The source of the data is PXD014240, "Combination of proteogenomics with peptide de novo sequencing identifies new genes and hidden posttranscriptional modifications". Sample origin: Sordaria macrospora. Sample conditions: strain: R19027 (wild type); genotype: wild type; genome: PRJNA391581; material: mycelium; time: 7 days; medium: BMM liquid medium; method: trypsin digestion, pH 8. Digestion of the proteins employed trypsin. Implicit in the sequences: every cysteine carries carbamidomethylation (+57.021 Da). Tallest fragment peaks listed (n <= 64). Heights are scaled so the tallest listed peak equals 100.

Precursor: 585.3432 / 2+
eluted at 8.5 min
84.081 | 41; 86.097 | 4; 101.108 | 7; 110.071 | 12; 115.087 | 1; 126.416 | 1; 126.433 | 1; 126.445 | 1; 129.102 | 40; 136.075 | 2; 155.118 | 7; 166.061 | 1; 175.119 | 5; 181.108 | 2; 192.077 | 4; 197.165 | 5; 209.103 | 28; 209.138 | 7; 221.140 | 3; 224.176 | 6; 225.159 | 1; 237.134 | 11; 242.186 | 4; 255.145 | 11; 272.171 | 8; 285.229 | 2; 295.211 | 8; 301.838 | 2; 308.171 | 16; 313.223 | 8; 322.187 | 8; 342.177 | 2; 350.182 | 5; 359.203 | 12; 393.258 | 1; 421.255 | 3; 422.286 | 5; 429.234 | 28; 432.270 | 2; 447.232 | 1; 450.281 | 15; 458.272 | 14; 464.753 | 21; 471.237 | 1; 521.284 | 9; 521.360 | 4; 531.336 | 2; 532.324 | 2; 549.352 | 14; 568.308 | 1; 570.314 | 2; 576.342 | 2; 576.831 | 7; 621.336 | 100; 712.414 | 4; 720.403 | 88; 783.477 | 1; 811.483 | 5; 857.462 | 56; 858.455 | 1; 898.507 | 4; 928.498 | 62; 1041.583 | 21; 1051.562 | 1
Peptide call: KLAHVYVSPR, confident, 99%
Elemental formula: C54H88N16O13
Mass error: +0.1 ppm
Protein: Phosphoglycerate mutase family protein (SMACR_06797, A0A8S8ZLH6)
Observed mass: 1168.672 Da
Order not shown by the fragments: none
Peak labels:
84.081 | 41 = imm. K-NH3; 86.097 | 4 = imm. L/I; 101.108 | 7 = a1; 110.071 | 12 = imm. H; 115.087 | 1 = unknown; 126.416 | 1 = unknown; 126.433 | 1 = unknown; 126.445 | 1 = unknown; 129.102 | 40 = unknown; 136.075 | 2 = imm. Y; 155.118 | 7 = unknown; 166.061 | 1 = unknown; 175.119 | 5 = y1; 181.108 | 2 = AH-CO internal; 192.077 | 4 = unknown; 197.165 | 5 = unknown; 209.103 | 28 = AH internal; 209.138 | 7 = HV-CO internal; 221.140 | 3 = unknown; 224.176 | 6 = b2-H2O; 225.159 | 1 = b2-NH3; 237.134 | 11 = HV internal; 242.186 | 4 = b2; 255.145 | 11 = y2-NH3; 272.171 | 8 = y2; 285.229 | 2 = a3; 295.211 | 8 = b3-H2O; 301.838 | 2 = unknown; 308.171 | 16 = AHV internal; 313.223 | 8 = b3; 322.187 | 8 = LAH internal; 342.177 | 2 = y3-NH3; 350.182 | 5 = unknown; 359.203 | 12 = y3; 393.258 | 1 = unknown; 421.255 | 3 = LAHV internal; 422.286 | 5 = a4; 429.234 | 28 = y7++; 432.270 | 2 = b4-H2O; 447.232 | 1 = unknown; 450.281 | 15 = b4; 458.272 | 14 = y4; 464.753 | 21 = y8++; 471.237 | 1 = AHVY internal; 521.284 | 9 = unknown; 521.360 | 4 = unknown; 531.336 | 2 = b5-H2O; 532.324 | 2 = b5-NH3; 549.352 | 14 = b5; 568.308 | 1 = unknown; 570.314 | 2 = unknown; 576.342 | 2 = precursor-H2O++; 576.831 | 7 = precursor-NH3++; 621.336 | 100 = y5; 712.414 | 4 = b6; 720.403 | 88 = y6; 783.477 | 1 = unknown; 811.483 | 5 = b7; 857.462 | 56 = y7; 858.455 | 1 = unknown; 898.507 | 4 = b8; 928.498 | 62 = y8; 1041.583 | 21 = y9; 1051.562 | 1 = unknown